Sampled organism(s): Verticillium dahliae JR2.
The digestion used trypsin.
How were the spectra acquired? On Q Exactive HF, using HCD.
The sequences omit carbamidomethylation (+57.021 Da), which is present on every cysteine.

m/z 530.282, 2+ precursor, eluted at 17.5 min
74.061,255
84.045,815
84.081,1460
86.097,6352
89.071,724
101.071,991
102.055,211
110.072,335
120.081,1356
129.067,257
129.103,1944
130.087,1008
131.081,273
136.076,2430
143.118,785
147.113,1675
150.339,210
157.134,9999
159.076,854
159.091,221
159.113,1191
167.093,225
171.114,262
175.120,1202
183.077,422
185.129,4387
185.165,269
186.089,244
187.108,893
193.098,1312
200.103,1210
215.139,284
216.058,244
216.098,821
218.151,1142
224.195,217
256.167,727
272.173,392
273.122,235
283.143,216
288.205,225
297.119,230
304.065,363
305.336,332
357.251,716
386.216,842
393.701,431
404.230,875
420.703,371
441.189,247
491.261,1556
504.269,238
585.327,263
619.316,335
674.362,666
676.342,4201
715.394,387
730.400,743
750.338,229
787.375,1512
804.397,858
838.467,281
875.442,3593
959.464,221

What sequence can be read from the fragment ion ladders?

Precursor m/z 530.282, charge 2+, neutral mass 1058.549 Da.

With water plus a proton (19.018) as the starting point, the y ladder from the C-terminus reads:
y1 147.113: +128.095 = K
y2 218.151: +71.038 = A
y3 404.230: +186.079 = W
y4 491.261: +87.031 = S
y5 619.316: +128.055 = Q
y6 676.342: +57.026 = G
y7 804.397: +128.055 = Q
y8 875.442: +71.045 = A
From: last y ion; to: whole peptide (MH+); difference: 184.11 = a gap that fits A + L/I (order open)

b series, read from the N-terminus, starting from a proton (1.007):
b2 185.129: +184.122 = a gap that fits A + L/I (order open)
b3 256.167: +71.038 = A

Partial sequence: <gap 184.122>AQGQSWAK.

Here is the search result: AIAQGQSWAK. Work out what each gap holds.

The gap of 184.122 is AI, calculated 184.121.
The whole peptide comes to 1058.551 Da, against 1058.549 measured.

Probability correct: 0.99
Identified fragments:
Imm-Q-NH3: 84.05
Imm-K-NH3: 84.08
Imm-L/I: 86.10
Imm-Q: 101.07
y1-H2O: 129.10
y1-NH3: 130.09
y1: 147.11
a2: 157.13
Imm-W: 159.09
b2: 185.13
QG internal: 186.09
AQ internal: 200.10
QS internal: 216.10
y2: 218.15
b3: 256.17
y7-H2O^2: 393.70
y3: 404.23
y4: 491.26
y5: 619.32
y6: 676.34
y7-NH3: 787.38
y7: 804.40
y8: 875.44